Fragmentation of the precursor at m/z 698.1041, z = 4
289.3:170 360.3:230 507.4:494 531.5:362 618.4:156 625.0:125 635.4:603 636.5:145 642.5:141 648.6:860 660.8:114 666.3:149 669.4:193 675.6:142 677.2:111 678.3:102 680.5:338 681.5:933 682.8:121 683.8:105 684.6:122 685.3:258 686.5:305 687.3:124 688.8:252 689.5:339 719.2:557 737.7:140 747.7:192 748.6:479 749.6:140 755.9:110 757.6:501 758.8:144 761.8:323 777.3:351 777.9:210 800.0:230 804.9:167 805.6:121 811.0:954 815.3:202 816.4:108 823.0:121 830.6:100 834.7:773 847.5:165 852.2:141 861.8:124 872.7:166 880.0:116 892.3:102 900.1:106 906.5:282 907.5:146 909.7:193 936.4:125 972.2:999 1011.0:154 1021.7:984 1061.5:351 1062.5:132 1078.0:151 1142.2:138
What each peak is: 289.3 [y2]; 360.3 [y3]; 507.4 [y4]; 635.4 [y5]; 748.6 [y6]; 847.5 [y7]; 852.2 [y15^2]; 909.7 [y16^2]; 1061.5 [y19^2]; 669.4 [b6]; 823.0 [b15^2]; 972.2 [b18^2]; 648.6 [b18^3]; 1021.7 [b19^2]; 681.5 [b19^3]; 1078.0 [b20^2]; 719.2 [b20^3]; 1142.2 [b21^2]; 761.8 [b21^3]; 811.0 [b22^3]; 834.7 [b23^3]; 636.5 [y5 iso1]; 749.6 [y6 iso1]
ID: AHEAFITTTDANDEKINAVLQFANR
Confidence in the match: 0.99
Modifications: none
Monoisotopic mass: 2788.3780 Da
Order not shown by the fragments: A1-I6, A11-K15, I16-A18, N24-R25

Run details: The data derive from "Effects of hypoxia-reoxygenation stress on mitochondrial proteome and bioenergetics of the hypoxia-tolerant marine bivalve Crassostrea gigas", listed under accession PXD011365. Derived from Magallana gigas. The enzyme used for digestion was trypsin. Frag. method: CID. Low-resolution MS/MS; allow 0.5 m/z on fragment masses.